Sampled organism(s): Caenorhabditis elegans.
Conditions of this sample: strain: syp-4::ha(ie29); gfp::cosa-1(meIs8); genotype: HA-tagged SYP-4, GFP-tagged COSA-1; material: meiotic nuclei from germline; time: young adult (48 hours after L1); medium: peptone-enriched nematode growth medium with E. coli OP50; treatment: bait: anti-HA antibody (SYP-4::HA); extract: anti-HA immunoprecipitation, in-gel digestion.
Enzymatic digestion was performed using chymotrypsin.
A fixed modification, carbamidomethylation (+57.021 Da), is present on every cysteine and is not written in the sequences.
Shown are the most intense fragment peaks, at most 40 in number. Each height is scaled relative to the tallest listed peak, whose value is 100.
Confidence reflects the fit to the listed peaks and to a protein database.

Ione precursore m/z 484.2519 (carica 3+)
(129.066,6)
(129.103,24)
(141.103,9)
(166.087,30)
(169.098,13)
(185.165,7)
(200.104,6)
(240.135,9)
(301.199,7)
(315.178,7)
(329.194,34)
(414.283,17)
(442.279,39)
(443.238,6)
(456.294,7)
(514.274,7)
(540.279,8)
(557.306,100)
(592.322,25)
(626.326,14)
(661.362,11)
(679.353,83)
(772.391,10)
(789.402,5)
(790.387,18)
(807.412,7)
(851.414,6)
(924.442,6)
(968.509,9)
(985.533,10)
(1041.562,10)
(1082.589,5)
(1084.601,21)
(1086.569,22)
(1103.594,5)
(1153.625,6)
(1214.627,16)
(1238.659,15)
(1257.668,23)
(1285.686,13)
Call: RTALDSQSARQAF
Conf.: 0.99
Modifications: none
Formula: C60H99N21O21
Error: +1.0 ppm
Cleavages seen: 9 of 12
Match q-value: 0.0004
Source protein: Large ribosomal subunit protein eL8 (rpl-7A, Q966C6)
Organism: Caenorhabditis elegans
Measured neutral mass: 1449.734 Da
Order not fixed by the main ion series: R1-A3, A9-R10
Fragment assignments: 166.09 [y1] | 200.10 [internal-QA] | 301.20 [a3] | 315.18 [internal-SAR] | 329.19 [b3] | 414.28 [a4] | 442.28 [b4] | 443.24 [internal-QSAR] | 540.28 [b5-NH3] | 557.31 [b5] | 592.32 [y5] | 626.33 [b6-H2O] | 679.35 [y6] | 772.39 [b7] | 789.40 [y7-H2O] | 790.39 [y7-NH3] | 807.41 [y7] | 1086.57 [b10] | 1214.63 [b11]